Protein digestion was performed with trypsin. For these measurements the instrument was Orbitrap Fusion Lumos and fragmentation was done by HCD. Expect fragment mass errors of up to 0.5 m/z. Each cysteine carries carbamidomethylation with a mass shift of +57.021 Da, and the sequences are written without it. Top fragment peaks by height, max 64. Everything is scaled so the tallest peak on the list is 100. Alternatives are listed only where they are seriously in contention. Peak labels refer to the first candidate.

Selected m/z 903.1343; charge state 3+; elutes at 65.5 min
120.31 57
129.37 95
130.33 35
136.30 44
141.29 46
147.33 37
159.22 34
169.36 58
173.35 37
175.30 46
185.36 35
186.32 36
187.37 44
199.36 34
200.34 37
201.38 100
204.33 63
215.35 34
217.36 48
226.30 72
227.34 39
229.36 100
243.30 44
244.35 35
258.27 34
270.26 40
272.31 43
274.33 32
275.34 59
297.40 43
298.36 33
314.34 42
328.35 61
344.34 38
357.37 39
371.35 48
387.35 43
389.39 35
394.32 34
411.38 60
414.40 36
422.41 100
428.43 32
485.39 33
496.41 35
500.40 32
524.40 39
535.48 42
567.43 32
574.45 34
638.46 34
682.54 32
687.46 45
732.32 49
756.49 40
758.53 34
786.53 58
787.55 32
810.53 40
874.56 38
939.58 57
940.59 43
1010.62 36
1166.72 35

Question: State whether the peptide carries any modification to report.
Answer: No, nothing to report.

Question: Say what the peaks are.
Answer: 147.33: y1+, 204.33: y2+, 275.34: y3+, 422.41: y4+, 535.48: y5+, 682.54: y6+, 810.53: y7+, 939.58: y8+, 1166.72: y10+, 732.32: y14++, 414.40: b4+, 574.45: b5+, 687.46: b6+, 344.34: b6++, 786.53: b7+, 120.31: immonium F, 787.55: b7+ iso1, 940.59: y8+ iso1

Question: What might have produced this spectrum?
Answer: GDKLCLVTDATAPAGANIEQFIFAGK [almost certain]